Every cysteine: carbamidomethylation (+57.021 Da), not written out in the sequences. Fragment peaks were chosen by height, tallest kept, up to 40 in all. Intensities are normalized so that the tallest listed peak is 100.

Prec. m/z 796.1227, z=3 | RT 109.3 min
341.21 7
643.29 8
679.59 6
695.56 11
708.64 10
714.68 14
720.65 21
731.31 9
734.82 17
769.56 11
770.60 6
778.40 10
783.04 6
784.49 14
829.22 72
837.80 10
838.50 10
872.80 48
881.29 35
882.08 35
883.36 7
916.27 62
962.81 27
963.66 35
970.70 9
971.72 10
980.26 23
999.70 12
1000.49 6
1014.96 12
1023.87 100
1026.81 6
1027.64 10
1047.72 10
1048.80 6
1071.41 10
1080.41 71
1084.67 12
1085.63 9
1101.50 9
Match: NILSQSSPVATQIPHAVGAALALK (uncertain); else NILSQSSPVATQIPHAVGAALAIK (uncertain)
Fragment ions (first sequence):
- b3, 341.21
- y14²⁺, 695.56
- y22³⁺, 720.65
- y15²⁺, 731.31
- b15-H2O²⁺, 778.40
- y17²⁺, 829.22
- y18²⁺ or b17²⁺, 872.80
- y19²⁺, 916.27
- y20²⁺, 980.26
- y21²⁺, 1023.87
- y11, 1047.72
- y11+i, 1048.80
- y22²⁺, 1080.41

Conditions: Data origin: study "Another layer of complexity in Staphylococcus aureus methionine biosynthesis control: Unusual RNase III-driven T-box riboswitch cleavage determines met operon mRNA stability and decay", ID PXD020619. Species of origin: Staphylococcus aureus subsp. aureus str. Newman. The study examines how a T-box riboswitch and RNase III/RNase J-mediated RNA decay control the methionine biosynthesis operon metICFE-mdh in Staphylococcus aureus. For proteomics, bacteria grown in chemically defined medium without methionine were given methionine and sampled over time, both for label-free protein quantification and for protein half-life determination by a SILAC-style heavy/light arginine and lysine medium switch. The proteins were cleaved with trypsin. Frag. method: CID. Low-resolution MS/MS; allow 0.5 m/z on fragment masses.